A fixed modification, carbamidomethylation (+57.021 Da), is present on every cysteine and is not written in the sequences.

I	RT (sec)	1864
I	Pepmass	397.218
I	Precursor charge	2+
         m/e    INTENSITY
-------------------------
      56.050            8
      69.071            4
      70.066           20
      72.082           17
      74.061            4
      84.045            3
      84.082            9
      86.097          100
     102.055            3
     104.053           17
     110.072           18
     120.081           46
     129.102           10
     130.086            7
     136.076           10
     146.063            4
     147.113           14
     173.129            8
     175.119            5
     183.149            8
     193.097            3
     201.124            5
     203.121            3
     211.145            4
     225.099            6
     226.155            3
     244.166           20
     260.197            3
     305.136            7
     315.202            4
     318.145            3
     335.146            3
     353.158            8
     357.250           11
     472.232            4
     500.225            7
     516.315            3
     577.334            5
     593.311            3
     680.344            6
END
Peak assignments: {"y1": 147.113, "y2": 244.166, "y3": 315.202, "y5": 593.311, "y6": 680.344, "b2": 201.124, "y1-H2O": 129.102, "y1-NH3": 130.086, "y2-H2O": 226.155, "a2": 173.129, "immonium P": 70.066, "immonium K-NH3": 84.082, "immonium L/I": 86.097, "immonium M": 104.053, "immonium F": 120.081}
Ranking:
#1 LSMFAPK (confidence 99%)
Mods: none; Molecular formula: C37H60N8O9S; Theoretical neutral mass: 792.4204 Da; Share of listed intensity explained: 64%; Cleavages seen: 5 of 6; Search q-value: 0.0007; Order not fixed by the main ion series: M3-F4
Looks chimeric with: HSQFIGYPIK, 3+, precursor 397.22. Ions: b2 225.099, y2 260.197, b3 353.158, y3 357.250, b4 500.225, y5 577.334

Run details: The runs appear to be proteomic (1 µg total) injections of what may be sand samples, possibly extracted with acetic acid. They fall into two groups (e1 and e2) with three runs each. Digestion: trypsin. The fragments were produced by HCD.